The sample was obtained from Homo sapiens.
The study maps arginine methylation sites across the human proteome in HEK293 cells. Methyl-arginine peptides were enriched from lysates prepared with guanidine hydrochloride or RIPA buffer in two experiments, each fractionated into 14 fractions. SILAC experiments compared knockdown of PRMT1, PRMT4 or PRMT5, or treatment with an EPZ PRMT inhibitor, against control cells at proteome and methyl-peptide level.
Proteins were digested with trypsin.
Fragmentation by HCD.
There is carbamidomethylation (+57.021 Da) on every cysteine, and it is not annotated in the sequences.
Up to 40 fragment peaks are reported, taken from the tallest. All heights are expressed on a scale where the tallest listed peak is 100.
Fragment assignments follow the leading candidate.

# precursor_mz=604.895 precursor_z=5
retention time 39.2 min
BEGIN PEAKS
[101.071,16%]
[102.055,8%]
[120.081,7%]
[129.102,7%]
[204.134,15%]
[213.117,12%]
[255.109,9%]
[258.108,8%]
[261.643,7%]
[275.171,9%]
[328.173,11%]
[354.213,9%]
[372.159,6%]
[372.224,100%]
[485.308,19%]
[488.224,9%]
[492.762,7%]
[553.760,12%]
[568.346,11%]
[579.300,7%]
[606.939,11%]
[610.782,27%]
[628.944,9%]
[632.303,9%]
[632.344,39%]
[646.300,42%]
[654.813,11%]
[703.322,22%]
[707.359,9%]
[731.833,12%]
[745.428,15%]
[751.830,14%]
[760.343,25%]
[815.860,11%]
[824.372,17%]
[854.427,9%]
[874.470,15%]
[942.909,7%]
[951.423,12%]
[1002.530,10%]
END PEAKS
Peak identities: 204.134 is y2+, 275.171 is y3+, 372.224 is y4+, 485.308 is y5+, 632.344 is y6+, 745.428 is y7+, 874.470 is y8+, 1002.530 is y9+, 328.173 is b4+, 213.117 is b5++, 261.643 is b6++, 579.300 is b7+, 707.359 is b8+, 854.427 is b9+, 553.760 is b11++, 610.782 is b12++, 646.300 is b13++, 703.322 is b14++, 731.833 is b15++, 488.224 is b15+++, 760.343 is b16++, 824.372 is b17++, 606.939 is b19+++, 129.102 is y1-H2O+, 354.213 is y4-H2O+, 568.346 is y6-CH4SO+, 492.762 is y9-H2O++, 751.830 is b16-NH3++, 815.860 is b17-NH3++, 951.423 is b20-H2O++, 258.108 is QE internal, 101.071 is imm Q, 102.055 is imm E, 120.081 is imm F
Suggested sequence: GRGGPPGQFHDNANGGQNGTVQEIM(+15.99)IPAGK
Confidence in the match: confident, 99%
Mods: oxidation on M25
Calculated mass: 3019.4319 Da
Share of listed intensity explained: 92%
Source protein: Far upstream element-binding protein 2 (KHSRP, Q92945)
Position in protein: 215-244
Protein's organism: Homo sapiens
Residues whose order the peaks leave open: G1-G4, H10-D11, N18-G19, T20-V21, G29-K30